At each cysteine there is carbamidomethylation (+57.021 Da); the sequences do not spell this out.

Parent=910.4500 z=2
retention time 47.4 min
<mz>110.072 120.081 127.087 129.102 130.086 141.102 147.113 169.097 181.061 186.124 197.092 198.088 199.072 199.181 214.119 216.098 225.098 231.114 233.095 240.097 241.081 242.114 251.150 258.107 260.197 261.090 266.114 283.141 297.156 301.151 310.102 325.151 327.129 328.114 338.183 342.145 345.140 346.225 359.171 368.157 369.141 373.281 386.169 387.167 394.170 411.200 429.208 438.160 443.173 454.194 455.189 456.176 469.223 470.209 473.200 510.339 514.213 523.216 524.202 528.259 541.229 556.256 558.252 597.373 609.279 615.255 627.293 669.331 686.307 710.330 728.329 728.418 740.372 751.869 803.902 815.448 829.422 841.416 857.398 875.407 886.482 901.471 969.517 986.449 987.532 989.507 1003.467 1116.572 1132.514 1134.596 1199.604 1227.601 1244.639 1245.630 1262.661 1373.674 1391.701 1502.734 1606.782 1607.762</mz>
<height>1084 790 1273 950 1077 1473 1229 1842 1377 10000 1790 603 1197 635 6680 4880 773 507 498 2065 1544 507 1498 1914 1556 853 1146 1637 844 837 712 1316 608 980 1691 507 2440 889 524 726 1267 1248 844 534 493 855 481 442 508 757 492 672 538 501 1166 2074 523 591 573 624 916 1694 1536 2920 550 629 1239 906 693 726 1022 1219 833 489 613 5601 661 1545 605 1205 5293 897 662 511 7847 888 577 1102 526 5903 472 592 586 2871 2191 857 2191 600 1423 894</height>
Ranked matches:
1) NVSQEQFTASMSHLLK, probability 99%
PTMs: none; Chemical formula: C78H126N22O26S; Calculated mass: 1818.8934 Da; Precursor error: -4.4 ppm; Intensity explained: 69%; Cleavages seen: 14 of 15; Protein: MTOR-associated protein MEAK7 (MEAK7, Q6P9B6); Location: 85-100; Species: Homo sapiens; Neutral mass: 1818.885 Da; Stretches of unproven order: N1-V2
Peak assignments: {"Imm-H": 110.07, "Imm-F": 120.08, "y1-H2O": 129.10, "y1-NH3": 130.09, "y1": 147.11, "a2": 186.12, "b2-NH3": 197.09, "int(SQ-H2O)": 198.09, "b2": 214.12, "int(SQ)": 216.10, "int(SH)": 225.10, "int(QE-H2O)": 240.10, "int(HL)": 251.15, "int(QE)": 258.11, "y2": 260.20, "b3-H2O": 283.14, "b3": 301.15, "int(SQE-H2O)": 327.13, "int(SHL)": 338.18, "int(SQE)": 345.14, "int(QEQ-H2O)": 368.16, "y3": 373.28, "int(QEQ)": 386.17, "b4-H2O": 411.20, "b4": 429.21, "int(SMSH)": 443.17, "int(MSHL)": 469.22, "int(SQEQ)": 473.20, "y4": 510.34, "b5-NH3": 541.23, "b5": 558.25, "y5": 597.37, "b6": 686.31, "y6": 728.42, "y13-NH3++": 751.87, "y14++": 803.90, "y7": 815.45, "y8": 886.48, "y9-H2O": 969.52, "y9": 987.53, "y10": 1134.60, "y11-H2O": 1244.64, "y11-NH3": 1245.63, "y11": 1262.66, "y12-H2O": 1373.67, "y12": 1391.70, "y13-NH3": 1502.73, "y14": 1606.78}

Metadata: The specimen is from Homo sapiens. Tandem mass spectra were obtained by HCD.